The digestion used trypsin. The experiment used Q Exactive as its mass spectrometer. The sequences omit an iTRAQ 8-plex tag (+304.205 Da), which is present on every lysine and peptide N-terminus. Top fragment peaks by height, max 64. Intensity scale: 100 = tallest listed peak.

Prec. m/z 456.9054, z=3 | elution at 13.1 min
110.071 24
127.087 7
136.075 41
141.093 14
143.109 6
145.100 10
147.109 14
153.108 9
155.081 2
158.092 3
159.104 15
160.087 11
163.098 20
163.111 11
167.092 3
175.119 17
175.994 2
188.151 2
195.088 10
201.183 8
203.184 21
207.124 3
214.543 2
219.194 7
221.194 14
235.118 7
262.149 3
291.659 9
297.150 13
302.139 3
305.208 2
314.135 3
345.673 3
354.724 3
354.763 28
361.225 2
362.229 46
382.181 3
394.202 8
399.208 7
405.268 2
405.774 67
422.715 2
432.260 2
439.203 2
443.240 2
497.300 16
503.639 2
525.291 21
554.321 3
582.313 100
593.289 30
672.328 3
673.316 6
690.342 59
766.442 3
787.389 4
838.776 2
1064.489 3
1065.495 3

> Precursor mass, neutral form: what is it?
1367.694 Da, which is the difference m/z − 1.00728 multiplied by 3.

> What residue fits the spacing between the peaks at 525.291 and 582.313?
The interval measures 57.022 and matches glycine (G), residue mass 57.021.

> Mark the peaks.
y1 +R	175.119
y2 +S	262.149
y3 +H	399.208
y5 +HG	593.289
y5^2	297.150
y6 +P	690.342
y6^2	345.673
y7 +P	787.389
y7^2	394.202
y8^2 +G	422.715
b1 +G	362.229
b2 +Y	525.291
b3 +G	582.313
y1-NH3	158.092
y3-NH3	382.181
y4-NH3	439.203
y6-H2O	672.328
y6-NH3	673.316
a2	497.300
a3	554.321
internal GP-CO	127.087
internal GP	155.081
internal HG-CO	167.092
internal HG	195.088
internal PH-CO	207.124
internal PH	235.118
Imm-H	110.071
Imm-Y	136.075

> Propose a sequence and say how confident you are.
- GYGPPHGHSR (confidence 99%)